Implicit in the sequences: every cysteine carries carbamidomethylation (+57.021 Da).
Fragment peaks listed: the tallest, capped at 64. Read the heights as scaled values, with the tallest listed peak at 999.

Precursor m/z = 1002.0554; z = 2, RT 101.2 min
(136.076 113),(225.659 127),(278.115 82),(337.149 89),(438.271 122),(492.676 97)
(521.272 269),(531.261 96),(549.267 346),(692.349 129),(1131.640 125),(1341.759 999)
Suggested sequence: ALSGGYIPIGAVLVSEEISK
Match probability: 60%
Observed mass: 2002.096 Da
Fragment matches: 692.349 -> y6 | 1131.640 -> y11 | 1341.759 -> y13 | 549.267 -> b6 | 531.261 -> b6-18 | 521.272 -> a6 | 278.115 -> GGY internal | 438.271 -> PIGAV internal | 136.076 -> immonium Y

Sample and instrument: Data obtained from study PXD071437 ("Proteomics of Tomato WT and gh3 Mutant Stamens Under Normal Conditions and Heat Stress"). Sample organism: Solanum lycopersicum. Sample conditions: strain: Micro-Tom; material: stamens from 10 mm floral buds. Proteins were cut into peptides with trypsin. The instrument was Q Exactive.